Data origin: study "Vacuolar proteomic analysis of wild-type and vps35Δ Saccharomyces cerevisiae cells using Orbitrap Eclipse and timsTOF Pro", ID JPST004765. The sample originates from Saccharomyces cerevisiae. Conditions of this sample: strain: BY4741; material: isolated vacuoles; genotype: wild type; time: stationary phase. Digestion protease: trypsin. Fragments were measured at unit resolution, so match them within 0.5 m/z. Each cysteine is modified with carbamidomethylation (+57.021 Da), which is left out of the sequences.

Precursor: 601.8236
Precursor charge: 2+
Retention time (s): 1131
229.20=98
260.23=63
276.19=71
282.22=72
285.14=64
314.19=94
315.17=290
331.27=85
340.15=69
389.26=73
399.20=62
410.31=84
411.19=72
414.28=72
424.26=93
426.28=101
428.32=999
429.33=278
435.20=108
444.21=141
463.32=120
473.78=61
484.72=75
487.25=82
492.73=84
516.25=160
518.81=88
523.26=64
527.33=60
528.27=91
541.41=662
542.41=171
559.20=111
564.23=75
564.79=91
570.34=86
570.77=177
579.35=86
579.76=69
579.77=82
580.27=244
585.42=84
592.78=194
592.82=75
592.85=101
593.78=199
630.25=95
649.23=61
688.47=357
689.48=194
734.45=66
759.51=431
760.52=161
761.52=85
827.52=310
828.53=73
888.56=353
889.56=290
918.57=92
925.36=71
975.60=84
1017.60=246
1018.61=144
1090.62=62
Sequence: NAEEAFLPALK
Probability: 99%
Molecular formula: C55H87N13O17
Matched intensity: 54%
Backbone bonds with an ion: 8 of 10
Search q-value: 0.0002
Measured neutral mass: 1201.633 Da
Cleavage: one end was not made by the enzyme
Order not shown by the fragments: N1-A2, L10-K11
Peak identities: 428.32 is y4; 541.41 is y5; 759.51 is y7; 688.47 is y6; 888.56 is y8; 315.17 is b3; 429.33 is y4 iso1; 1017.60 is y9; 592.78 is p-H2O 2+; 689.48 is y6 iso1; 542.41 is y5 iso1; 760.52 is y7 iso1; 1018.61 is y9 iso1; 444.21 is b4; 426.28 is b4-H2O; 314.19 is y3-NH3; 331.27 is y3; 410.31 is y4-H2O; 487.25 is a5; 925.36 is b9-H2O; 260.23 is y2